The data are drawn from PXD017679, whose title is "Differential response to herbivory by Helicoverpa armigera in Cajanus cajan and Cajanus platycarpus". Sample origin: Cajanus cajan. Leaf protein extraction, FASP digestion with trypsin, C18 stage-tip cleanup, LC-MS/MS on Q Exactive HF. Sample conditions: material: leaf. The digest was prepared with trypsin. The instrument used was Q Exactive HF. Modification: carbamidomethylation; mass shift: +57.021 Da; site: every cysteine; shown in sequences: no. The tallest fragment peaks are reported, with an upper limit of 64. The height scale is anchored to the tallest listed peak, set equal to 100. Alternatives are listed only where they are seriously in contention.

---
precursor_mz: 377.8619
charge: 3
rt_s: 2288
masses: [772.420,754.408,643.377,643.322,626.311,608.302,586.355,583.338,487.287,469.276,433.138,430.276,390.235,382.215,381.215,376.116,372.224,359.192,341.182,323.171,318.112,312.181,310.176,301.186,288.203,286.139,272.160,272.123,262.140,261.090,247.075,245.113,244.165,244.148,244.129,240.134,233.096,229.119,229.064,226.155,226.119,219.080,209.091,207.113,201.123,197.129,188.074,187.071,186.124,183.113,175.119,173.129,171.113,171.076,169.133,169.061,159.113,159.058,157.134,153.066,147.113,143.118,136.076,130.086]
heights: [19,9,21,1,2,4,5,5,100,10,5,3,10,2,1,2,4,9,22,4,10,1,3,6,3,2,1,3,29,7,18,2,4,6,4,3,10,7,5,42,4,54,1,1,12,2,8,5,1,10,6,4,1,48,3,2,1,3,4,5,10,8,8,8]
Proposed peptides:
  LDMEGVPKDK	confident
Calculated monoisotopic mass: 1130.5642 Da
Mass error: -0.3 ppm
Explained intensity: 71%
Bond coverage: 8 of 9
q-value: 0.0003
Protein match: Aldose 1-epimerase (KK1_011727, A0A151TEL1)
Neutral mass: 1130.564 Da
Matched peaks:
- y1-NH3, 130.086
- y1, 147.113
- int. EG-H2O, 169.061
- int. VP-CO, 169.133
- int. EG, 187.071
- int. VP, 197.129
- a2, 201.123
- int. DM-CO, 219.080
- int. PK, 226.155
- b2, 229.119
- int. ME-CO, 233.096
- y2-H2O, 244.129
- y4^2, 244.148
- y2-NH3, 245.113
- int. DM, 247.075
- int. ME, 261.090
- y2, 262.140
- int. EGV, 286.139
- int. MEG, 318.112
- int. PKD, 341.182
- y3-H2O, 372.224
- int. DME, 376.116
- y3, 390.235
- int. DMEG, 433.138
- y4-H2O, 469.276
- y4, 487.287
- y5, 586.355
- y6, 643.377
- y7-H2O, 754.408
- y7, 772.420